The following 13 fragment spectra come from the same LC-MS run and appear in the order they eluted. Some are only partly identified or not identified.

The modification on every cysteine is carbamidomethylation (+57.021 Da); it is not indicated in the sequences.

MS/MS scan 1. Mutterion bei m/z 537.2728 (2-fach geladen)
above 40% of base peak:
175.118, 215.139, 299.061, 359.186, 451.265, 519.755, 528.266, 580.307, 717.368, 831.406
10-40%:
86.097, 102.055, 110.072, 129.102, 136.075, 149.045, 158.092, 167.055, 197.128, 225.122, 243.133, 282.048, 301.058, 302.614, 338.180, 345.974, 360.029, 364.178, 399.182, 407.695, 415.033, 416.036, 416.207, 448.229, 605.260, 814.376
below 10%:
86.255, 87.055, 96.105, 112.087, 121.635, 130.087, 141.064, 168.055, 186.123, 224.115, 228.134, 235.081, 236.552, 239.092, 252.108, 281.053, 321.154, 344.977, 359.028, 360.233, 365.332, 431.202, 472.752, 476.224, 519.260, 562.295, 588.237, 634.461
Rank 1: ELNHELYR, high
Modifications: none; Elemental formula: C47H72N14O15; Observed mass: 1072.531 Da
Peak assignments:
* 175.12 = y1 +R
* 338.18 = y2 +Y
* 451.27 = y3 +L
* 580.31 = y4 +E
* 717.37 = y5 +H
* 359.19 = y5^2
* 831.41 = y6 +N
* 416.21 = y6^2
* 472.75 = y7^2 +L
* 243.13 = b2 +EL
* 158.09 = y1-NH3
* 321.15 = y2-NH3
* 562.30 = y4-H2O
* 814.38 = y6-NH3
* 407.70 = y6-NH3^2
* 225.12 = b2-H2O
* 476.22 = b4-H2O
* 605.26 = b5-H2O
* 102.06 = a1
* 215.14 = a2
* 528.27 = precursor-H2O^2
* 224.12 = internal NH-CO
* 228.13 = internal LN
* 252.11 = internal NH
* 86.10 = Imm-L/I
* 87.06 = Imm-N
* 110.07 = Imm-H
* 112.09 = Imm-R-NH3
* 136.08 = Imm-Y

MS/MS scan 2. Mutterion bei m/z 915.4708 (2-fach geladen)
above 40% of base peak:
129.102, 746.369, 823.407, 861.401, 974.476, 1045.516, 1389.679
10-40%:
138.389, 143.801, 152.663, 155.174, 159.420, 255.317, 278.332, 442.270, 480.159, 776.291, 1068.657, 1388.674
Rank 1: LAKEGQSAAIDATAAQER, fairly high
Modifications: none; Elemental formula: C75H128N24O29; Observed mass: 1828.927 Da
Peak assignments:
* 746.37 = y7
* 861.40 = y8 +D
* 974.48 = y9 +I
* 1045.52 = y10 +A
* 1388.67 = y14
* 823.41 = y16^2 +KE
* 442.27 = b4
* 1389.68 = y14 M+1

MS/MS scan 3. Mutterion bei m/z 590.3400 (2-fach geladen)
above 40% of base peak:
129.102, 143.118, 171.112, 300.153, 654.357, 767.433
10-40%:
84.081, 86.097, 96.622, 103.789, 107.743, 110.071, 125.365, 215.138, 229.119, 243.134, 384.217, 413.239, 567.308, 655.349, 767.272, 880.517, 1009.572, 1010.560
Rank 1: AVELLSTYRK, fairly high
Modifications: none; Elemental formula: C53H90N14O16; Observed mass: 1178.665 Da
Peak assignments:
* 654.36 = y5
* 767.43 = y6 +L
* 384.22 = y6^2
* 880.52 = y7 +L
* 1009.57 = y8 +E
* 171.11 = b2 +AV
* 300.15 = b3 +E
* 413.24 = b4 +L
* 129.10 = y1-H2O
* 143.12 = a2
* 215.14 = internal EL-CO
* 229.12 = internal VE
* 243.13 = internal EL
* 84.08 = Imm-K-NH3
* 86.10 = Imm-L/I

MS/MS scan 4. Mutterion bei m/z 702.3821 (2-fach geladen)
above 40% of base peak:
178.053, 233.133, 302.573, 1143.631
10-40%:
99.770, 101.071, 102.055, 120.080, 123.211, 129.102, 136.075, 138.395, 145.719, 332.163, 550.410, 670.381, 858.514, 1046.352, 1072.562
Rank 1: M(ox)LADVKEELLAR, fairly high
Modifications: oxidation on M1; Elemental formula: C60H106N16O20S; Observed mass: 1402.750 Da
Peak assignments:
* 858.51 = y7
* 1143.63 = y10 +ADV
* 332.16 = b3 +M(ox)LA
* 233.13 = a2
* 670.38 = precursor-CH4SO^2
* 102.06 = Imm-E

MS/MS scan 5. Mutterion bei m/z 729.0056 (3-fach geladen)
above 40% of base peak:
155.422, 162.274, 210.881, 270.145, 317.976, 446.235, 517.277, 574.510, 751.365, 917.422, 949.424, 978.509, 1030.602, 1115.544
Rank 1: SSISDAAQYM(ox)HNLSFAPSSR, fairly high
Modifications: oxidation on M10; Elemental formula: C92H141N27O33S; Observed mass: 2183.995 Da
Peak assignments:
* 446.24 = y4
* 517.28 = y5 +A
* 751.37 = y7 +SF
* 978.51 = y9 +NL
* 1115.54 = y10 +H
* 949.42 = y17^2
* 917.42 = y17-CH4SO^2
* 270.15 = b3-H2O

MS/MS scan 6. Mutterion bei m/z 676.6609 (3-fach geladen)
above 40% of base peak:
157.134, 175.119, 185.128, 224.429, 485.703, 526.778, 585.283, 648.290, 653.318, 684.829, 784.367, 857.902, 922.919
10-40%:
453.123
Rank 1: IAEFAEAEDTDAYRGITR, fairly high
Modifications: none; Elemental formula: C87H134N24O32; Observed mass: 2026.961 Da
Peak assignments:
* 175.12 = y1 +R
* 526.78 = y9^2
* 784.37 = y14^2
* 857.90 = y15^2 +F
* 185.13 = b2 +IA
* 157.13 = a2

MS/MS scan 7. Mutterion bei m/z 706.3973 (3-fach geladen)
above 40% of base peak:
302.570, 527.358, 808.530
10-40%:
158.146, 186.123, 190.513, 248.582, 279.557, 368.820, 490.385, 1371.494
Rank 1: GKTPQPDWNTIAPALPVLAK, low
Observed mass: 2116.170 Da
Peak assignments:
* 527.36 = y5
* 808.53 = y8 +PAL
* 186.12 = b2 +GK

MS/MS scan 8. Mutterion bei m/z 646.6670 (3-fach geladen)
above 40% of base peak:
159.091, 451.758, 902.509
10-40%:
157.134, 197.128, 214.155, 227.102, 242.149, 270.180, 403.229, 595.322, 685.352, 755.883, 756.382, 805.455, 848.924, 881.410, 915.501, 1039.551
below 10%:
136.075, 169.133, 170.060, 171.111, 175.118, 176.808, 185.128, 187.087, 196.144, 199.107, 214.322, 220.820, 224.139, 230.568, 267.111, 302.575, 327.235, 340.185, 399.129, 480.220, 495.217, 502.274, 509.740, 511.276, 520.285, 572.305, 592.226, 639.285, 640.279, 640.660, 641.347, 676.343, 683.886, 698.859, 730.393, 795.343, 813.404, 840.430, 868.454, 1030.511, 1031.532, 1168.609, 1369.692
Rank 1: QLWNDLEHPPISYLGR, high
Modifications: none; Elemental formula: C89H132N24O25; Observed mass: 1936.979 Da
Peak assignments:
* 175.12 = y1 +R
* 595.32 = y5
* 805.46 = y7 +PI
* 403.23 = y7^2
* 902.51 = y8 +P
* 451.76 = y8^2
* 1039.55 = y9 +H
* 520.29 = y9^2
* 1168.61 = y10 +E
* 641.35 = y11^2 +L
* 698.86 = y12^2 +D
* 755.88 = y13^2 +N
* 848.92 = y14^2 +W
* 242.15 = b2 +QL
* 511.28 = y9-H2O^2
* 224.14 = b2-H2O
* 639.29 = b5-H2O
* 640.28 = b5-NH3
* 881.41 = b7-H2O
* 509.74 = b8-H2O^2
* 214.16 = a2
* 640.66 = precursor-H2O^3
* 171.11 = internal LG
* 495.22 = internal DLEH
* 136.08 = Imm-Y
* 159.09 = Imm-W
* 756.38 = y13^2 M+1

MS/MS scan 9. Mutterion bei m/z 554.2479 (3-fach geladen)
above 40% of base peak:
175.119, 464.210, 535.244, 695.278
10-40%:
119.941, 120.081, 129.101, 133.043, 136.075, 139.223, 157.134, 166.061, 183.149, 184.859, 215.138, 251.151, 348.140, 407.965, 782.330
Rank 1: DATM(ox)YLAALCASSDR, fairly high
Modifications: oxidation on M4; Elemental formula: C67H109N19O26S2; Observed mass: 1659.722 Da
Peak assignments:
* 175.12 = y1 +R
* 464.21 = y4 +SSD
* 535.24 = y5 +A
* 695.28 = y6 +C
* 348.14 = y6^2
* 782.33 = b7
* 133.04 = Imm-C(cam)
* 136.08 = Imm-Y

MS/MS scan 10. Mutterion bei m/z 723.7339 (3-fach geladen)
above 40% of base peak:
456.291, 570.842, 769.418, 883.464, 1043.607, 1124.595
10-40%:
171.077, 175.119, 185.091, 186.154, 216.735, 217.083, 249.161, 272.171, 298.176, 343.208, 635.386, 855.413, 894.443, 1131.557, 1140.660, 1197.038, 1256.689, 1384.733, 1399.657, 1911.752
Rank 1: TTILAPSTFIGAINPSELAPR, fairly high
Modifications: none; Elemental formula: C98H161N25O30; Observed mass: 2168.180 Da
Peak assignments:
* 175.12 = y1 +R
* 272.17 = y2 +P
* 343.21 = y3 +A
* 456.29 = y4 +L
* 769.42 = y7 +PSE
* 883.46 = y8 +N
* 1124.60 = y11 +GAI
* 1384.73 = y13 +FI
* 185.09 = b2-H2O
* 298.18 = b3-H2O
* 217.08 = internal SE

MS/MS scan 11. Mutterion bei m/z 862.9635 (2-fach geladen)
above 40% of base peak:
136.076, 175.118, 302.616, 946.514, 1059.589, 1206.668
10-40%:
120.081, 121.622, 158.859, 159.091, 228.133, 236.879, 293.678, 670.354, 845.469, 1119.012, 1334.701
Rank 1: LGGYQFLTDLTLLDR, fairly high
Modifications: none; Elemental formula: C79H125N19O24; Observed mass: 1723.912 Da
Peak assignments:
* 175.12 = y1 +R
* 845.47 = y7
* 946.51 = y8 +T
* 1206.67 = y10 +FL
* 228.13 = b3 +LGG
* 120.08 = Imm-F
* 136.08 = Imm-Y

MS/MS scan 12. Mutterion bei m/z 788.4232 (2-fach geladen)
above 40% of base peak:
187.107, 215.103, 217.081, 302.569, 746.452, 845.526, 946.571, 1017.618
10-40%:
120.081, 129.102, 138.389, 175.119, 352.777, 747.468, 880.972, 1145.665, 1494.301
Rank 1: DVDTQATVMTLLLR, high
Modifications: none; Elemental formula: C67H118N18O23S; Observed mass: 1574.832 Da
Peak assignments:
* 175.12 = y1 +R
* 746.45 = y6
* 845.53 = y7 +V
* 946.57 = y8 +T
* 1017.62 = y9 +A
* 1145.67 = y10 +Q
* 215.10 = b2 +DV
* 187.11 = a2
* 217.08 = internal DT

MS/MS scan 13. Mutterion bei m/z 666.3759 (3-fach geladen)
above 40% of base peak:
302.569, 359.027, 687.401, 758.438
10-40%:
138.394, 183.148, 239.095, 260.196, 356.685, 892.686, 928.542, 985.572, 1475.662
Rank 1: GDLNPLAALFGGIAAQEVLK, fairly high
Modifications: none; Elemental formula: C91H149N23O27; Observed mass: 1996.106 Da
Peak assignments:
* 260.20 = y2 +LK
* 687.40 = y6
* 758.44 = y7 +A
* 928.54 = y9 +GI
* 985.57 = y10 +G

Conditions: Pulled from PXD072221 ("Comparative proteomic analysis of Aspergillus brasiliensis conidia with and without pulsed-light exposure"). Taxon: Aspergillus brasiliensis CBS 101740. Shotgun proteomics compared Aspergillus brasiliensis conidia exposed to a high-fluence pulsed-light treatment (xenon lamp) with untreated conidia, to assess molecular alterations such as oxidative damage. Four biological replicates per condition, label-free. Experimental condition: strain: CBS 101740; material: conidia; treatment: untreated control; dose: 0 J/cm2. The enzyme used for digestion was trypsin. Mass spectrometer used: Q Exactive HF.